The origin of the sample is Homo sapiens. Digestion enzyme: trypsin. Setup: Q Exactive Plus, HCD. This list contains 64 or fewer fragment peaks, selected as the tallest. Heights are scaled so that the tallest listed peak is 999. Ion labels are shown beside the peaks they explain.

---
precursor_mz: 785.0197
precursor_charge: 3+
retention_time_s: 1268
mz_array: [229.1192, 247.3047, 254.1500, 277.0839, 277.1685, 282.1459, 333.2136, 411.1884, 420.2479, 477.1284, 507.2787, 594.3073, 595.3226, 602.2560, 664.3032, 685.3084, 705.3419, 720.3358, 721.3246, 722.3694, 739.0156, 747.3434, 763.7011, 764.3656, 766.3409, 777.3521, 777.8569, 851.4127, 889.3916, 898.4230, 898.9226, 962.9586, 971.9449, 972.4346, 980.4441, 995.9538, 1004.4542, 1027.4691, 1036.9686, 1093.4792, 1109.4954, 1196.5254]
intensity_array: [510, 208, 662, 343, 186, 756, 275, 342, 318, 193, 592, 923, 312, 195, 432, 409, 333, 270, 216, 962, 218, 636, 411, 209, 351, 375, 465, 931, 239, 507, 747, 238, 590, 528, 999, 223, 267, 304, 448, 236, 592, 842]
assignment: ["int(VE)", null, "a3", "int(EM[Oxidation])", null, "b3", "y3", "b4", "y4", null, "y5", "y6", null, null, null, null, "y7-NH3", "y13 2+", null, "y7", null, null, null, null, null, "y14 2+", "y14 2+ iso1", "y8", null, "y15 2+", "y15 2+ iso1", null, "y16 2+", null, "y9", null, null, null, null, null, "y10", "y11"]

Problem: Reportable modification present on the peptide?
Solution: Yes. Present: cyclisation to pyroglutamate on the N-terminus, oxidation on M5 and a diglycine remnant of ubiquitin on K6.

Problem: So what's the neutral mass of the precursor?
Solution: Evaluating 3 × (m/z − 1.00728) gives 2352.037 Da.

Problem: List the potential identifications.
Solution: [Gln->pyro-Glu]-QAVEM[Oxidation]K[GG]NDKSEEEQSSSSVK
Match confidence: 0.98
Close rivals: none close

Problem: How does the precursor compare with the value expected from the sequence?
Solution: m/z (calc) = 785.0202; error = -0.6 ppm.